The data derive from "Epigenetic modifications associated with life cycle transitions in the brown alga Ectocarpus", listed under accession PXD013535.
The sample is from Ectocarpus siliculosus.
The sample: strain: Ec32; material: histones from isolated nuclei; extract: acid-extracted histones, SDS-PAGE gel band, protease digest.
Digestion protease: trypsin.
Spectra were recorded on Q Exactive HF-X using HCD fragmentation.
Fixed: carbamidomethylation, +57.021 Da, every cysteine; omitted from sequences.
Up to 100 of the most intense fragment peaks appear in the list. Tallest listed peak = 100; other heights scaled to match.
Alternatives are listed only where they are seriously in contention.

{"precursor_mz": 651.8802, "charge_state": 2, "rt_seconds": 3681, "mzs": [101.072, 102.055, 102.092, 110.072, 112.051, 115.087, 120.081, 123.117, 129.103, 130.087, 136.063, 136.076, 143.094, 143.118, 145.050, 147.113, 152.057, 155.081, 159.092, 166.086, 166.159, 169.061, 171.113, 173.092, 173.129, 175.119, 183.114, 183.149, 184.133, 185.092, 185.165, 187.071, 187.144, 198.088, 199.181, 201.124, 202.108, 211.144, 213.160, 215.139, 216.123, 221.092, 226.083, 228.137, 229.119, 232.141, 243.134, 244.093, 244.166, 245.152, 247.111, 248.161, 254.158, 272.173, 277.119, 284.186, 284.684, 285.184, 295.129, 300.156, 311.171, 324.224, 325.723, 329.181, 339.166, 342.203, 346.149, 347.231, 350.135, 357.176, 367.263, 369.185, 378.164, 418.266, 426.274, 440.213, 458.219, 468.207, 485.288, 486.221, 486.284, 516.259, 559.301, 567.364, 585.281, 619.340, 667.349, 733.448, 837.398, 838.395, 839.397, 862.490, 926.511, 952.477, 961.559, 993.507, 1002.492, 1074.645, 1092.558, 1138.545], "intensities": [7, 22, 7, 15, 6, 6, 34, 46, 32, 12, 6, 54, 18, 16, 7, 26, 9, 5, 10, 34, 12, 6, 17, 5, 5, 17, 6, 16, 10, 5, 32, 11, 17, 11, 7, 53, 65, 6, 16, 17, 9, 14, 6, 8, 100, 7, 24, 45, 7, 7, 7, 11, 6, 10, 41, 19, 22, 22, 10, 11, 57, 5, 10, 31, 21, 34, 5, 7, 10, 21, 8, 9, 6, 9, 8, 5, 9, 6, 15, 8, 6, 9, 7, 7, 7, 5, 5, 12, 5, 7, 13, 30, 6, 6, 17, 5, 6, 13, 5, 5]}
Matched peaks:
| m/z | ion |
|---|---|
| 102.055 | imm E |
| 129.103 | y1-H2O |
| 130.087 | y1-NH3 |
| 147.113 | y1 |
| 201.124 | a2 |
| 229.119 | b2 |
| 248.161 | y2 |
| 342.203 | b3 |
| 347.231 | y3 |
| 418.266 | y4 |
| 733.448 | y7 |
| 862.490 | y8 |
| 961.559 | y9 |
| 1074.645 | y10 |
Likeliest peptide: VELVETTLAVTK [99%]
Mass error: +1.2 ppm
Intensity explained: 24%
Bond coverage: 8 of 11
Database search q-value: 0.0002
From protein: Transmembrane emp24 domain-containing protein 10 (Esi_0120_0045, D7FIG8)
Protein's organism: Ectocarpus siliculosus